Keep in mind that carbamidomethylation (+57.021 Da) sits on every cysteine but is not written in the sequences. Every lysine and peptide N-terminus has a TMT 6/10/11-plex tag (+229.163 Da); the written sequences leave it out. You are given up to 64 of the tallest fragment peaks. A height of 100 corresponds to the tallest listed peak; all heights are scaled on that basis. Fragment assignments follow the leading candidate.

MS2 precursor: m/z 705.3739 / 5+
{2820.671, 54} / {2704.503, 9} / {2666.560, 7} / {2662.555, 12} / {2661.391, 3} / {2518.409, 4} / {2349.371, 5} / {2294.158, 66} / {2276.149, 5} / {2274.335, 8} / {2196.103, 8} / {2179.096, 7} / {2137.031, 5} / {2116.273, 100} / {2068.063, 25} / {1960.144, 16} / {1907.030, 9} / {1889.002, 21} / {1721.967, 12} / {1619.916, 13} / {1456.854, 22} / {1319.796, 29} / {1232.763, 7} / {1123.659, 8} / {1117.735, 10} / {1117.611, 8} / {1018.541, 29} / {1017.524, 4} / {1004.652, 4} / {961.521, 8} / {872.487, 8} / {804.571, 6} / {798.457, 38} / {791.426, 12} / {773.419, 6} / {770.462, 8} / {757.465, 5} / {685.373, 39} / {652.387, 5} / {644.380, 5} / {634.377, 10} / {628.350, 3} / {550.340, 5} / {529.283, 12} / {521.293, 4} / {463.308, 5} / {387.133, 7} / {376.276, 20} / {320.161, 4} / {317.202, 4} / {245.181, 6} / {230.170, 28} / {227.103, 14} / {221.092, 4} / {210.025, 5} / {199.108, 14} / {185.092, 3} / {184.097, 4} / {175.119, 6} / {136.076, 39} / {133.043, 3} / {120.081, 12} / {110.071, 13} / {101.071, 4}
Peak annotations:
376.276 y1 +K
245.181 y2^3 +K
804.571 y3 +A
1004.652 y5 +AE
1117.735 y6 +L
1232.763 y7 +D
1319.796 y8 +S
1456.854 y9 +H
1619.916 y10 +Y
1907.030 y13 +GET
2196.103 y15 +EC
317.202 b1 +S
529.283 b3 +PD
628.350 b4 +V
685.373 b5 +G
798.457 b6 +L
961.521 b7 +Y
1018.541 b8 +G
1117.611 b9 +V
1889.002 y13-H2O
770.462 a6
199.108 internal PE-CO
221.092 internal YG
227.103 internal PE
320.161 internal YGV
387.133 internal PEC
110.071 imm. H
133.043 imm. C(cam)
136.076 imm. Y
230.170 whole tag
Proposed peptides:
  SPDVGLYGVIPECGETYHSDLAEAKK - 99%
PTMs: only the fixed ones
Monoisotopic mass: 3521.8321 Da
Error: +0.3 ppm
Matched intensity: 49%
Backbone bonds with an ion: 19 of 25
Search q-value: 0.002
From protein: Ras GTPase-activating-like protein IQGAP1 (IQGAP1, P46940)
Position in protein: 648-673
Taxon: Homo sapiens
Residues the ladder does not order: P2-D3, I10-P11, E12-C13, G14-T16, A22-E23

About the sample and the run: Organism: Homo sapiens. Experimental condition: material: esophageal biopsy; multiplexed: Barrett's esophagus, paired adjacent normal and non-Barrett's control biopsies. The proteins were cleaved with trypsin. Instrument of acquisition: Q Exactive HF-X. Charge deconvolution was applied to those fragments whose charge was readable.